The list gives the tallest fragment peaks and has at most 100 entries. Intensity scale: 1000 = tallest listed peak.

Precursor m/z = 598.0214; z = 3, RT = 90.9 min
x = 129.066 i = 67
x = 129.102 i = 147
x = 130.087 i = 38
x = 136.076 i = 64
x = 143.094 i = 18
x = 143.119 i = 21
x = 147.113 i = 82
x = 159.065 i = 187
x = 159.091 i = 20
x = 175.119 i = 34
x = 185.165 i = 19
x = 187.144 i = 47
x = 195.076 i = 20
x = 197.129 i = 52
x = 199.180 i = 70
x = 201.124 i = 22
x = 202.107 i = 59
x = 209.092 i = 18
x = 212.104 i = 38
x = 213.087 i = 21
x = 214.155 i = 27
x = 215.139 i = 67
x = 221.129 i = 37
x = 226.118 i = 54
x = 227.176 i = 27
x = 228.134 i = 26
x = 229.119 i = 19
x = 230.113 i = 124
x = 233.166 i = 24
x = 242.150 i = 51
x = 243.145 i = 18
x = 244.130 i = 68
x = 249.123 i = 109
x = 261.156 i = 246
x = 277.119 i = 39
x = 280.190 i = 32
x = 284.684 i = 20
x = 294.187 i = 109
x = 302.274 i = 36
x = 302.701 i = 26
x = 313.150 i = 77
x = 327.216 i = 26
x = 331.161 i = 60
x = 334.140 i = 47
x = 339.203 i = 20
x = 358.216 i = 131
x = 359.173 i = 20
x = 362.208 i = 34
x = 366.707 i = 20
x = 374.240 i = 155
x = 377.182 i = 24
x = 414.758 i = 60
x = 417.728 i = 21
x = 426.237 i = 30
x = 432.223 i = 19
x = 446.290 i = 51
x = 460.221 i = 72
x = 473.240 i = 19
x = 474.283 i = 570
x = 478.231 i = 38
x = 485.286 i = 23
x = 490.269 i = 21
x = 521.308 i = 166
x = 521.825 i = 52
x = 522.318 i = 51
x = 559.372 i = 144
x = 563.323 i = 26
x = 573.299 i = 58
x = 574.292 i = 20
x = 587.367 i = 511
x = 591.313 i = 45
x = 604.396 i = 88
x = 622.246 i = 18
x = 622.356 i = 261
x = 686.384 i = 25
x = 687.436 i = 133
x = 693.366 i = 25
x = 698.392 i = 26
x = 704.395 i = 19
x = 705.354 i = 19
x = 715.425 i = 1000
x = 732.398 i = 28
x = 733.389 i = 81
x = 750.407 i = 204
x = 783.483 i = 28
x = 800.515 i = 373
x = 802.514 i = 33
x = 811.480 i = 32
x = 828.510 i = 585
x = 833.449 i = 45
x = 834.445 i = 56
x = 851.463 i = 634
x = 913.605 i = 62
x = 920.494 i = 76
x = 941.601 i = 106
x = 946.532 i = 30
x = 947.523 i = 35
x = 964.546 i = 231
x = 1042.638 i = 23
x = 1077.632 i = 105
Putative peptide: RIGFIQIITQTFLNK - tentative; alternatively RIGFLQIITQTFLNK - tentative
Leucine and isoleucine cannot be told apart here.
Peak identities (top candidate):
ion	m/z
y1	147.113
y2	261.156
y3	374.240
y4	521.308
y5	622.356
y7	851.463
y7^2	426.237
y8	964.546
y9	1077.632
b3	327.216
b4	474.283
b5	587.367
b5^2	294.187
b6	715.425
b6^2	358.216
b7	828.510
b7^2	414.758
b8	941.601
b9	1042.638
b9^2	521.825
y1-18	129.102
y1-17	130.087
y2-18	243.145
y2-17	244.130
y6-18	732.398
y6-17	733.389
y6-18^2	366.707
y7-18	833.449
y8-18	946.532
y8-17	947.523
b7-17	811.480
a4	446.290
a5	559.372
a7	800.515
a8	913.605
IT-28 internal	187.144
IT-18 internal	197.129
II-28 internal	199.180
TQ-18 internal	212.104
IQ-28 internal	214.155
IT internal	215.139
TF-28 internal	221.129
II internal	227.176
LN internal	228.134
TQ internal	230.113
IQ internal	242.150
TF internal	249.123
TQT-18 internal	313.150
TQT internal	331.161
QTF-18 internal	359.173
TFL internal	362.208
QTF internal	377.182
TQTF internal	478.231
QTFL internal	490.269

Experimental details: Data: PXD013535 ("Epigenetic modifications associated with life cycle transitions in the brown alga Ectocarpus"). Species sampled: Ectocarpus siliculosus. The sample: strain: Ec32; material: histones from isolated nuclei; extract: acid-extracted histones, SDS-PAGE gel band, protease digest. The peptides come from proteins digested with trypsin. Spectra were acquired by HCD fragmentation; the instrument was Q Exactive HF-X.